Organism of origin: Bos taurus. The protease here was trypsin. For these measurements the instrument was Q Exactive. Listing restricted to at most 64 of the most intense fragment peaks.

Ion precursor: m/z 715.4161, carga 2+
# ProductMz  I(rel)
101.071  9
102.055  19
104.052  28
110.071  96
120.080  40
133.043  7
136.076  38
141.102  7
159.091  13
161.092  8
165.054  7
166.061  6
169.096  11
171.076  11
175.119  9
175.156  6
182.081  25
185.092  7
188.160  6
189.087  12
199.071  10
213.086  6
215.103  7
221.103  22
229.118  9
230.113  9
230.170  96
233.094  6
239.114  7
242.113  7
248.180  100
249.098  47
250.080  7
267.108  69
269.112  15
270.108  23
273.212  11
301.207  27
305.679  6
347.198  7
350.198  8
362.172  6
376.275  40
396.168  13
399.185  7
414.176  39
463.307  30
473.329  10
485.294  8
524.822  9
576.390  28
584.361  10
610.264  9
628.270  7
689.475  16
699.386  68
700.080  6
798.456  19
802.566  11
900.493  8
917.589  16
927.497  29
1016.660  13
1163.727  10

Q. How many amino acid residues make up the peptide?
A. 10 residues in total.

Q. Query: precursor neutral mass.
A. In daltons, 1428.818, from (m/z − 1.00728) × 2.

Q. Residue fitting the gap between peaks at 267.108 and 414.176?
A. The residue matching the gap of 147.068 is phenylalanine (F), residue mass 147.068.

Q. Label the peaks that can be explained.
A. a1 = 102.055; imm(H) = 110.071; imm(F) = 120.080; internal VD = 215.103; internal DL = 229.118; cleaved tag = 230.170; a2 = 239.114; b2-H2O = 249.098; b2 = 267.108; b6-H2O++ = 362.172; y1 = 376.275; b3-H2O = 396.168; b3 = 414.176; y2 = 463.307; y3 = 576.390; b5-H2O = 610.264; b5 = 628.270; y4 = 689.475; y5 = 802.566; y6 = 917.589; y7 = 1016.660; y8 = 1163.727

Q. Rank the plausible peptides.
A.
1) EHFVDLLLSK(tmt): 99%

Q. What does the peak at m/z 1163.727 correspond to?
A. The signal at m/z 1163.727 is annotated y8: the last 8 residues (FVDLLLSK), charge 1+.

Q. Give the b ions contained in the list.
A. b2, b3 and b5.

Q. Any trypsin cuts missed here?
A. Zero missed sites.

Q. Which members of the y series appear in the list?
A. y1, y2, y3, y4, y5, y6, y7 and y8.